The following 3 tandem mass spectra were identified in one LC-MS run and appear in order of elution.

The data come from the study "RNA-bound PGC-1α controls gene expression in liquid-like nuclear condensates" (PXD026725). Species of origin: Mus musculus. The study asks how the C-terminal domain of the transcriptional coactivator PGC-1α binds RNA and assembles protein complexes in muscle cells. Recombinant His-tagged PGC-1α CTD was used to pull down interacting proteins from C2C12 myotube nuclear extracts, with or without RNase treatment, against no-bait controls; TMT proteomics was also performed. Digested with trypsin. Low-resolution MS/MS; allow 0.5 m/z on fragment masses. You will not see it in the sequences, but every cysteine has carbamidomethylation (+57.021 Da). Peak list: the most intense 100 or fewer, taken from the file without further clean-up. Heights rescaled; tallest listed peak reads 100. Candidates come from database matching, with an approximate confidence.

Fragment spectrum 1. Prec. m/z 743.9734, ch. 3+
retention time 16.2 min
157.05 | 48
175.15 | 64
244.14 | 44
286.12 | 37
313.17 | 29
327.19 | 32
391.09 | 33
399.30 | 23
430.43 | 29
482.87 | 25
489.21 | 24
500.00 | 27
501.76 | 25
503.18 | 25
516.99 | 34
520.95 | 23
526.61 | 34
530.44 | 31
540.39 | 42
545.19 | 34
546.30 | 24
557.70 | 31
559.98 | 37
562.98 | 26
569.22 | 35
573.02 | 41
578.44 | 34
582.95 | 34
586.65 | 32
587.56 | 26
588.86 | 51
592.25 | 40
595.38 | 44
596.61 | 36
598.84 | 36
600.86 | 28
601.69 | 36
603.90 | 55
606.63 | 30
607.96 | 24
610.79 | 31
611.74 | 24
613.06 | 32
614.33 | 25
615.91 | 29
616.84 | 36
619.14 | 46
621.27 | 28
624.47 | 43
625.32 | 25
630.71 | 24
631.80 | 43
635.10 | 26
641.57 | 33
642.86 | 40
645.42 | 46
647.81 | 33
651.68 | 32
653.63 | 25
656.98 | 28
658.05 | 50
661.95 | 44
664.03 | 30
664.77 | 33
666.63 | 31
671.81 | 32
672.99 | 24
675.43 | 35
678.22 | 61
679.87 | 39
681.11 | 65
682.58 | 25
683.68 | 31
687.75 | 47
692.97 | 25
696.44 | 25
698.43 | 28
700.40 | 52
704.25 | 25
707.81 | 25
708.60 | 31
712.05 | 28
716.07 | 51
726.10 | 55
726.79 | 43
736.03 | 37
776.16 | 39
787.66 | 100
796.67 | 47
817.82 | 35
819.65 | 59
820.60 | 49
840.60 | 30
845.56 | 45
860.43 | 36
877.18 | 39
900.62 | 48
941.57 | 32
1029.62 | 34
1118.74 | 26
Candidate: SSSSEDSSSEEEEGQRQPM(ox)K
Posterior probability: 99%
Modifications: oxidation on M19
Organism: Mus musculus
Annotated peaks: 175.15 is b2+; 819.65 is y14++; 624.47 is y10++; 877.18 is y15++; 776.16 is y13++; 860.43 is y7+; 675.43 is y5+; 391.09 is y3+; 941.57 is y16++; 621.27 is b12++; 1118.74 is y9+

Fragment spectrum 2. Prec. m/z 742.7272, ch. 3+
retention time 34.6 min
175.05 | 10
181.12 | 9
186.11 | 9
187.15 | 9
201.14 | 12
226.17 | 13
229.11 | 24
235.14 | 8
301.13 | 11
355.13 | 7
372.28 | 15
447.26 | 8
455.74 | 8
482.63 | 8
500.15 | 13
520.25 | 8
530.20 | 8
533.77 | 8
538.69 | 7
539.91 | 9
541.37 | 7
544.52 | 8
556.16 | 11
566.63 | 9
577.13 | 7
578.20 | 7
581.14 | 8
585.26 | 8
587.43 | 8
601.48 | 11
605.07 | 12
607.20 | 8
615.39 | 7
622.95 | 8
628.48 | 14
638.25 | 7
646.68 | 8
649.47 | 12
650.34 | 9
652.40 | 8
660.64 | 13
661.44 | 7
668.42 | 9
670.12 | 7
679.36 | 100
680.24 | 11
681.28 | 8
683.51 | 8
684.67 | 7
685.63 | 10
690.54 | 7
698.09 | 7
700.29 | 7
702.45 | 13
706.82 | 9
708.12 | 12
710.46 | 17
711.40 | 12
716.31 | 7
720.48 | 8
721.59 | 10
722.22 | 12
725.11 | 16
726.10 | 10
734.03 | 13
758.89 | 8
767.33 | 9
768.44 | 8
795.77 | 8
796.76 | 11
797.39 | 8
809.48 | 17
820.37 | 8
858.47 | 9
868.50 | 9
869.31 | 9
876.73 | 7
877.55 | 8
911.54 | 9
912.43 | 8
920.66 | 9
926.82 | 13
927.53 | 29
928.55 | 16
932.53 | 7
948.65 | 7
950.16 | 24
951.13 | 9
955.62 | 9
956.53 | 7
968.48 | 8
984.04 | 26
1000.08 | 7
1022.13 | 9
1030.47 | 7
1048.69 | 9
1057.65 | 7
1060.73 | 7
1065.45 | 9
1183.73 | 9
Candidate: LDVYTQWHQQPQTTKPKK
Posterior probability: 99%
Modifications: none
Organism: Mus musculus
Annotated peaks: 927.53 is y8+; 229.11 is b2+; 950.16 is y15++; 928.55 is y8+ 13C; 372.28 is y3+; 702.45 is y6+; 201.14 is a2+; 601.48 is y5+; 1183.73 is y10+; 868.50 is y14++; 720.48 is b6+

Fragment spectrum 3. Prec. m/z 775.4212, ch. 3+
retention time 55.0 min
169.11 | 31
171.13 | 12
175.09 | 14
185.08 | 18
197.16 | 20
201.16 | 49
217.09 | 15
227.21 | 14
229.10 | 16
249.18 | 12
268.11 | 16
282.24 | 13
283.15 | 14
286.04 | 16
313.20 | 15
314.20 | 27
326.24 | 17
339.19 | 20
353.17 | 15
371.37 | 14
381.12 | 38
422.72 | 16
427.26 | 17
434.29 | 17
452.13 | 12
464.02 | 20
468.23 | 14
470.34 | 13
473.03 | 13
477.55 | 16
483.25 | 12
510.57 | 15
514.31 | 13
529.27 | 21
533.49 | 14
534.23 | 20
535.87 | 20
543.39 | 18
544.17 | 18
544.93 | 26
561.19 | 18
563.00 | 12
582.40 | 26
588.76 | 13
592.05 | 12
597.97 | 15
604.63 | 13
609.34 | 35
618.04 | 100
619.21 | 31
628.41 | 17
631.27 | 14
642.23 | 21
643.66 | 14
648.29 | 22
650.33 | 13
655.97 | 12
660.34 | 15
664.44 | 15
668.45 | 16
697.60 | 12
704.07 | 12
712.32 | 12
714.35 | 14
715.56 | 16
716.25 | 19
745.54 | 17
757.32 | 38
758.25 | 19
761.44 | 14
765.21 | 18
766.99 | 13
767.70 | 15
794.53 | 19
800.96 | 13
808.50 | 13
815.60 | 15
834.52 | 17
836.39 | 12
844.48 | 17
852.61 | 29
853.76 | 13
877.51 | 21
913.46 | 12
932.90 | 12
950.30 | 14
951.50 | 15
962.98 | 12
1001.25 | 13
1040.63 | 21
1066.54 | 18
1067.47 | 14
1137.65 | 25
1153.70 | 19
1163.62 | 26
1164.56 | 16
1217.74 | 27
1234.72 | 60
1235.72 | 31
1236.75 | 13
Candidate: VEPVPSTPSPVPPSTPLLSAHSK
Posterior probability: 99%
Modifications: none
Organism: Mus musculus
Annotated peaks: 618.04 is y12++; 1234.72 is y12+; 201.16 is a2+; 609.34 is b6+; 1235.72 is y12+ 13C; 852.61 is y8+; 1137.65 is y11+; 1040.63 is y10+; 529.27 is y5+; 834.52 is y8-H2O+; 326.24 is b3+; 229.10 is b2+; 217.09 is y2-NH3+; 371.37 is y3+; 853.76 is y8+ 13C